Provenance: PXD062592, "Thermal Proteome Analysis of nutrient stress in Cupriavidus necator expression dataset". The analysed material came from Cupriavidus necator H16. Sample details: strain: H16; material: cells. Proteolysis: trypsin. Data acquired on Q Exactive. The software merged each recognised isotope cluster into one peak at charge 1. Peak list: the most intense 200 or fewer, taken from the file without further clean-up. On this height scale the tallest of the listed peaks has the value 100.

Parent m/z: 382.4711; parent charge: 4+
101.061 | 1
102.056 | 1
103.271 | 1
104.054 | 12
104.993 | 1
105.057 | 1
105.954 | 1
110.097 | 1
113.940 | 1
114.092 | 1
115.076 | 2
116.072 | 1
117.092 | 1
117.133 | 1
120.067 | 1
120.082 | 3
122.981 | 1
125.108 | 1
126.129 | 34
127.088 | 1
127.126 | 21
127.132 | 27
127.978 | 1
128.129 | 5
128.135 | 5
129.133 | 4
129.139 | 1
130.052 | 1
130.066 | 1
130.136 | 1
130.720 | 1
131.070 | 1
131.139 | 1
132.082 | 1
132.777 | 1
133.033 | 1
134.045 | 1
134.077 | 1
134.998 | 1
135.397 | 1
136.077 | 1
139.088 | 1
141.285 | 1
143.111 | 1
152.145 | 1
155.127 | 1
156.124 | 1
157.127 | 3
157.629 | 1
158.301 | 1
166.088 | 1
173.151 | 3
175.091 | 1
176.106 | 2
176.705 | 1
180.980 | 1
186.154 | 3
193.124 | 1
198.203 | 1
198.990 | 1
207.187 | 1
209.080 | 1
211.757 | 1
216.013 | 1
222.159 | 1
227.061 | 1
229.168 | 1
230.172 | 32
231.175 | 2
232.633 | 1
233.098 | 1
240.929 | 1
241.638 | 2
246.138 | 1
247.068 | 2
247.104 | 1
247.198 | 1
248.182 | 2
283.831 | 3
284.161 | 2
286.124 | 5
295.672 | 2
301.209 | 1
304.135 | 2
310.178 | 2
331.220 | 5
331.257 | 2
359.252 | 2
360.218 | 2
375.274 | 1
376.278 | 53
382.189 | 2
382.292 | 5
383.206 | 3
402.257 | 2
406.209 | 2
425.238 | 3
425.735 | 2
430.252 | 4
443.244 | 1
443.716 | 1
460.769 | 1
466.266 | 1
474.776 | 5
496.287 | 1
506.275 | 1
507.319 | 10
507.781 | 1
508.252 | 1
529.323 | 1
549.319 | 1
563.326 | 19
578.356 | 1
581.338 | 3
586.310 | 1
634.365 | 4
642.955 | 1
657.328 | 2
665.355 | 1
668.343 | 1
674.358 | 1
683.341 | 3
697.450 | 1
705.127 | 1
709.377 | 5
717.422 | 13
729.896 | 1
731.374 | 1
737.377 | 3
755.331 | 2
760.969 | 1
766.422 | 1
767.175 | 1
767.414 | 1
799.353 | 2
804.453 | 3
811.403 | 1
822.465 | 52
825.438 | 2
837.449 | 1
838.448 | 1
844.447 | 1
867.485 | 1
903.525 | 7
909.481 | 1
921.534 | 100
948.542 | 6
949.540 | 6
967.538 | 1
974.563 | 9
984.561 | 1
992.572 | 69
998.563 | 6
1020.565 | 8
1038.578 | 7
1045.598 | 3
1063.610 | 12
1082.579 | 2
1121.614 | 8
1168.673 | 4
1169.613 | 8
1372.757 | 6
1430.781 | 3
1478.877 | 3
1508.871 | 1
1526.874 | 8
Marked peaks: none made
Likeliest peptide: no peptide assigned
Neutral mass: 1525.855 Da